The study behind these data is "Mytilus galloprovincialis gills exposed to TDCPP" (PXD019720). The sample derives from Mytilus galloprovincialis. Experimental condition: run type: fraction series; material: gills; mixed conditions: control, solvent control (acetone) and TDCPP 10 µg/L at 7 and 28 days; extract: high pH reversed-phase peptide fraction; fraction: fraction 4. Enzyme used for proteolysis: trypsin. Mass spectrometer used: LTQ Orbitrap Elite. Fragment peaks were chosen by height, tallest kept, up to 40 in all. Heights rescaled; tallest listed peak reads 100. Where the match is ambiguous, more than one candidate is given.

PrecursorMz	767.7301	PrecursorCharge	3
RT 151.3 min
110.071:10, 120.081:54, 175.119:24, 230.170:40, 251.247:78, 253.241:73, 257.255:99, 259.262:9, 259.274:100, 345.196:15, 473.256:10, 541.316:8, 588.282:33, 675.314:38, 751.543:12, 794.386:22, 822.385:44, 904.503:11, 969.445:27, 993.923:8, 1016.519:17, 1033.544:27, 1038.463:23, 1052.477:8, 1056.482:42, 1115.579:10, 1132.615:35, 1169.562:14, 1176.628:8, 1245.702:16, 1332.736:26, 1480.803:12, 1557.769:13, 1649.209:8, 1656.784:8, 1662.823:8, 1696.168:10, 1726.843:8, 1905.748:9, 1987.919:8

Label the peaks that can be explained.
120.081 = F immonium, 175.119 = y1+, 230.170 = whole tag, 345.196 = b1+, 473.256 = b2+, 588.282 = b3+, 675.314 = b4+, 794.386 = a5+, 822.385 = b5+, 904.503 = y5+, 969.445 = b6+, 1016.519 = y6-NH3+, 1033.544 = y6+, 1038.463 = b7-H2O+, 1056.482 = b7+, 1115.579 = y7-NH3+, 1132.615 = y7+, 1169.562 = b8+, 1245.702 = y8+, 1332.736 = y9+

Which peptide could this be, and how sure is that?
- (+229.16)-DQDSFFSLVEENK(+229.16)ER	99%

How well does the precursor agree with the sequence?
The m/z calculates to 767.7303, so the error is -0.2 ppm.

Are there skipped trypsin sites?
The chain stayed uncut after K13, which makes 1.